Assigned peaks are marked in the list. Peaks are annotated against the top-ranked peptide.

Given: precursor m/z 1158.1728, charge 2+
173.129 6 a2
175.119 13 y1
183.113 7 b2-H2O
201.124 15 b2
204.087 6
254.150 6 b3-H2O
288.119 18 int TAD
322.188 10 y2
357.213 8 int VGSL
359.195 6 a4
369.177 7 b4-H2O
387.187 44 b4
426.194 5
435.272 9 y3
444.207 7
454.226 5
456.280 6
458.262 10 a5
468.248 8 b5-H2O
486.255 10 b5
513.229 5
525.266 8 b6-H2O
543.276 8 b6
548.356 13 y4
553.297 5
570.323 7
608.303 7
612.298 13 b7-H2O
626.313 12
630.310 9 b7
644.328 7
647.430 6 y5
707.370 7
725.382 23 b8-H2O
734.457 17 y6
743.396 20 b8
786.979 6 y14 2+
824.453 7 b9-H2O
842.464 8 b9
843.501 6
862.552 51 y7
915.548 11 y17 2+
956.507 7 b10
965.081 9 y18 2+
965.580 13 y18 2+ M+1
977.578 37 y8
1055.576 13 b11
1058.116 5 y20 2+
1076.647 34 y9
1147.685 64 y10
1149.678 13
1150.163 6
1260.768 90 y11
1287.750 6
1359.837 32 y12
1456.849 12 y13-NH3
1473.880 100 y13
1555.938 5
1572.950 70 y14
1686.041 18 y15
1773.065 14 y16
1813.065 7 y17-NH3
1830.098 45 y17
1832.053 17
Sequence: VTADVGSLVNVLAVDKSVLLFR - 99%
PTMs: none
Molecular formula: C105H179N27O31
Monoisotopic mass: 2314.3260 Da
Precursor error: +2.2 ppm
Cleavages seen: 19 of 21
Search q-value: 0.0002
Organism: Dreissena polymorpha
Precursor neutral mass: 2314.331 Da

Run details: Sample species: Dreissena polymorpha. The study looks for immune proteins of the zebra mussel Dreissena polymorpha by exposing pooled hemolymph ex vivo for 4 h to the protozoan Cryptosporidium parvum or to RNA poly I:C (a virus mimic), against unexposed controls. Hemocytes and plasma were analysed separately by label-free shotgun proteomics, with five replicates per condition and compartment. Proteolysis was carried out with trypsin. The instrument used was Q Exactive HF.